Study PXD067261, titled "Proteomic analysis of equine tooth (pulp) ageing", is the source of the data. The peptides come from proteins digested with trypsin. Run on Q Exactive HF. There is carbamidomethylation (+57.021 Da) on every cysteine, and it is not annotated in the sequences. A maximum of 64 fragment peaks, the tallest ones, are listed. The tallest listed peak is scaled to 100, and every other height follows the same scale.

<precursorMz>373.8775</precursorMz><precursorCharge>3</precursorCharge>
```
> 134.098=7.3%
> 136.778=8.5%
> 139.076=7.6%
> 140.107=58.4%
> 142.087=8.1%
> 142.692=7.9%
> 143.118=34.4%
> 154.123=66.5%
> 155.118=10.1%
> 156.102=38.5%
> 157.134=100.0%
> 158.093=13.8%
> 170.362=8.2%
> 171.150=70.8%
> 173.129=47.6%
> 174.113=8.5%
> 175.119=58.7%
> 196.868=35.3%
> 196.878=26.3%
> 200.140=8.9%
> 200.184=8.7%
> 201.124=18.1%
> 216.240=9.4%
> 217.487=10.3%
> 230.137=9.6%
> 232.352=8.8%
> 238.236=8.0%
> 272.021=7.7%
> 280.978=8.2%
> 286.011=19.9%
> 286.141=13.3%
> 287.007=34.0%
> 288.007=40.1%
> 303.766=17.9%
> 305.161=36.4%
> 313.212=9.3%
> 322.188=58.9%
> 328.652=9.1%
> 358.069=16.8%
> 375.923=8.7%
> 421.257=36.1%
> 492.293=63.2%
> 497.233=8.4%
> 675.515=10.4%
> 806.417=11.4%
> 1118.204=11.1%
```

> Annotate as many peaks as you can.
175.119 = y1 +R, 322.188 = y2 +F, 421.257 = y3 +V, 492.293 = y4 +A, 806.417 = y8, 201.124 = b2 +IS, 158.093 = y1-NH3, 305.161 = y2-NH3, 173.129 = a2, 286.141 = int(LGD)

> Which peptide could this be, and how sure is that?
ISLGDAAAVFR, probability 99%

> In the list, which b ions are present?
b2.

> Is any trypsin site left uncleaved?
None present.

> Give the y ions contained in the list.
y1, y2, y3, y4 and y8.

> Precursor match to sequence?
The deviation from the calculated m/z of 373.8767 is +2.0 ppm.